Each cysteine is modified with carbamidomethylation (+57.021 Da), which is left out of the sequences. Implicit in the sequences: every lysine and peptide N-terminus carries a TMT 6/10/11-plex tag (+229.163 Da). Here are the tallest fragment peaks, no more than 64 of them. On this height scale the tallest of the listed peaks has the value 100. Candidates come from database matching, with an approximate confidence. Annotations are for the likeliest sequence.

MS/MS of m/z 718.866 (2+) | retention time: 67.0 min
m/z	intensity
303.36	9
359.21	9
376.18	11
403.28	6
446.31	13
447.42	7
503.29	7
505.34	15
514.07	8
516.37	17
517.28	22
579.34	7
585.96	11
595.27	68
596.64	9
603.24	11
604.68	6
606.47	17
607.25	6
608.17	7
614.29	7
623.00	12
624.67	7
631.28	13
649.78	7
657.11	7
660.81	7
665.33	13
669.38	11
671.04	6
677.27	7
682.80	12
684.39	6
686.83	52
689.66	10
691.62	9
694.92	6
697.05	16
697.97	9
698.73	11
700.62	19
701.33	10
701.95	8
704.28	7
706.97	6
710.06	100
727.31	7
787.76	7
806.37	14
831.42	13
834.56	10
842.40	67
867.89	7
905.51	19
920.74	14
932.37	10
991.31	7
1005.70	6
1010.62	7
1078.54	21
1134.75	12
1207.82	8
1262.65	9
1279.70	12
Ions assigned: y3 +GAR at 303.36; y5 +YQ[+0.9840] at 595.27; y9 at 991.31; y10 +S at 1078.54; b1 +E at 359.21; b2 +S at 446.31; b3 +A at 517.28; b4 +P at 614.29; b5 +I at 727.31; b6 +D at 842.40; b7 +Y at 1005.70; b8 +Q[+0.9840] at 1134.75; b10 +GA at 1262.65; y7-NH3 at 806.37; y7-H2O^2 at 403.28; parent-H2O^2 at 710.06
Possible sequences:
- ESAPIDYQ[+0.9840]GAR (confidence 98%)
Modified residues: deamidation on Q8
Formula: C59[13C]4H98N15[15N]O22
Theoretical neutral mass: 1435.7146 Da
Taxon: Paratrimastix pyriformis
Order taken from the database: G9-A10

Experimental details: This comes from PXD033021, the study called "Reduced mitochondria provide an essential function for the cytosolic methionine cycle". The sample was prepared from Paratrimastix pyriformis. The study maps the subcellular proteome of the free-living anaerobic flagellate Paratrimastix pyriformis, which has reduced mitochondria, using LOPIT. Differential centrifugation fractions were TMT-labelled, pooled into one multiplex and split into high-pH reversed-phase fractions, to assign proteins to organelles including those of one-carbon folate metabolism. Digest: trypsin. For these measurements the instrument was Orbitrap Fusion and fragmentation was done by CID. Fragment m/z values are accurate only to about 0.5.